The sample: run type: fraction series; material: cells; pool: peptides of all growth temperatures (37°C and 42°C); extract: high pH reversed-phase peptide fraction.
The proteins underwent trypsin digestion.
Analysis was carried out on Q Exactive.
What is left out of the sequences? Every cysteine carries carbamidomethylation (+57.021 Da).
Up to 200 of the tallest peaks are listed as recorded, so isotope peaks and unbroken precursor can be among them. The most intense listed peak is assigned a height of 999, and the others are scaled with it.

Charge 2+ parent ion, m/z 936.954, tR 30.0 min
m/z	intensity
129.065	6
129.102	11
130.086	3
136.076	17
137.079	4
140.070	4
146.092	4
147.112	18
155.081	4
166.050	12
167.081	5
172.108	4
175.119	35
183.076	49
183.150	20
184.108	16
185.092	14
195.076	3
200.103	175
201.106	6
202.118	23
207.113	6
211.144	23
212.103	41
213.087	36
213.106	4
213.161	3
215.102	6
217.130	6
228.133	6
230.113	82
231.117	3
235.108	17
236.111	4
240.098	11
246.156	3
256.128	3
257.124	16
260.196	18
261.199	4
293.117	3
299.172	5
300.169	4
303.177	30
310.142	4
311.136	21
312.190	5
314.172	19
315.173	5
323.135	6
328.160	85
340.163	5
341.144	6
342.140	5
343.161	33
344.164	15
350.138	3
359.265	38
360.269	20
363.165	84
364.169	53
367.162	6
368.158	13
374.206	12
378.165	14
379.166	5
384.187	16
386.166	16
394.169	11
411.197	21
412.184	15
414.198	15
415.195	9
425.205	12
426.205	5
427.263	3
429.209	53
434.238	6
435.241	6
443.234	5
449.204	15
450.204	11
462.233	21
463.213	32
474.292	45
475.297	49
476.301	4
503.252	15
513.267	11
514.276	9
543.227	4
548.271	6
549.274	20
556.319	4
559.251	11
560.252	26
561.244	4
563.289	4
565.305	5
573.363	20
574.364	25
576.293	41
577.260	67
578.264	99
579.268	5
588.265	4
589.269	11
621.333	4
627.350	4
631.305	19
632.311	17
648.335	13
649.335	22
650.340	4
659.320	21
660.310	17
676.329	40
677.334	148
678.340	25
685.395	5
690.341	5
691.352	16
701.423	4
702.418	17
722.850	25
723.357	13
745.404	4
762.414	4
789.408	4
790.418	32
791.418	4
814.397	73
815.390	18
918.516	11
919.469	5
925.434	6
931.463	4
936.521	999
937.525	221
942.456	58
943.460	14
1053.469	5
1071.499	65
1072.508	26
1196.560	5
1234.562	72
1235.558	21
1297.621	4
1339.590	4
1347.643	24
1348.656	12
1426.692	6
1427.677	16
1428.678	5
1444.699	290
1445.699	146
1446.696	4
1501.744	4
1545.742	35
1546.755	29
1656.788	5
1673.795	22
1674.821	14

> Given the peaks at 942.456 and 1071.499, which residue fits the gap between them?
Peak-to-peak difference 129.043; matches glutamate (E), residue mass 129.043.

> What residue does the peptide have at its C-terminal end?
Arginine, symbol R.

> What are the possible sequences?
AQQTPLYEQHTLCGAR
How sure: 0.99

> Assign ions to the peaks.
int(GA) = 129.07, Y immonium = 136.08, Y immonium iso1 = 137.08, a2 = 172.11, y1 = 175.12, b2-NH3 = 183.08, int(PL-CO) = 183.15, b2 = 200.10, b2 iso1 = 201.11, int(QT-CO) = 202.12, int(PL) = 211.14, int(QT-H2O) = 212.10, int(QT-H2O) iso1 = 213.11, int(QT) = 230.11, int(QT) iso1 = 231.12, y2 = 246.16, int(QQ) = 257.12, a3 = 300.17, y3 = 303.18, b3-NH3 = 311.14, int(TPL) = 312.19, b3 = 328.16, int(PLY) = 374.21, b4-H2O = 411.20, b4-NH3 = 412.18, b4 = 429.21, y4 = 463.21, int(PLYE) = 503.25, y5 = 576.29, b6-H2O = 621.33, int(PLYEQ) = 631.31, y6-NH3 = 660.31, y6 = 677.33, y6 iso1 = 678.34, y12 2+ = 722.85, y12 2+ iso1 = 723.36, y7 = 814.40, y8-NH3 = 925.43, y8 = 942.46, y8 iso1 = 943.46, y9 = 1071.50, y9 iso1 = 1072.51, b10 = 1196.56, y10 = 1234.56, y10 iso1 = 1235.56, b11 = 1297.62, y11 = 1347.64, y11 iso1 = 1348.66, y12-H2O = 1426.69, y12-NH3 = 1427.68, y12-NH3 iso1 = 1428.68, y12 = 1444.70, y12 iso1 = 1445.70, y12 iso2 = 1446.70, y13 = 1545.74, y13 iso1 = 1546.76, y14-NH3 = 1656.79, y14 = 1673.80

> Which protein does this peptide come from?
Aminomethyltransferase (gcvT, Q8XD32), residues 2 to 17.

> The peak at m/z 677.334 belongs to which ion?
m/z 677.334 corresponds to y6, i.e. the last 6 residues (TLCGAR), charge 1+.

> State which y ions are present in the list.
y1, y2, y3, y4, y5, y6, y7, y8, y9, y10, y11, y12, y13 and y14.